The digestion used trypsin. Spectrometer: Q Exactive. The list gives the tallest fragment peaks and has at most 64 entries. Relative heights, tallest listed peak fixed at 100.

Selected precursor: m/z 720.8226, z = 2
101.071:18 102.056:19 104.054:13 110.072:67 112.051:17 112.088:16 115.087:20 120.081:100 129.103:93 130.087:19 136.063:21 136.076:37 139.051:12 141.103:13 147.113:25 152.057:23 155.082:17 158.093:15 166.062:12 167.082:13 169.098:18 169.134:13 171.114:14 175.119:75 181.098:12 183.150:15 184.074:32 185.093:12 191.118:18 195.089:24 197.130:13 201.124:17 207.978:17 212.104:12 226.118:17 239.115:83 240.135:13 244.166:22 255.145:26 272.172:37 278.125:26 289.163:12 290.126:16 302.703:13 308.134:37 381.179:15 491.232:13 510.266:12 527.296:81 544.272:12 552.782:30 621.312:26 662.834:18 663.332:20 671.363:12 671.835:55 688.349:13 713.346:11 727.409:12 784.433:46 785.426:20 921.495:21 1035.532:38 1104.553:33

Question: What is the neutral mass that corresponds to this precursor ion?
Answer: Take the m/z, subtract 1.00728, multiply what remains by 2, and you get 1439.631 Da.

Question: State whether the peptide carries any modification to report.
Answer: Yes, it bears phosphorylation on S3.

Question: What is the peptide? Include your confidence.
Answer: THS[Phospho]NHGSIPGTPR - firm

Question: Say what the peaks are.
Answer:
239.12  b2
527.30  y5
175.12  y1
110.07  Imm-H
671.84  prec-H3PO4^2
784.43  y8
1035.53  y10
272.17  y2
308.13  b3-H3PO4
1104.55  y11-H3PO4
552.78  y11-H3PO4^2
621.31  y12-H3PO4^2
255.15  y2-NH3
195.09  int(HG)
921.50  y9
155.08  int(PG)
201.12  int(SI)
112.09  Imm-R-NH3
158.09  y1-NH3
510.27  y5-NH3
727.41  y7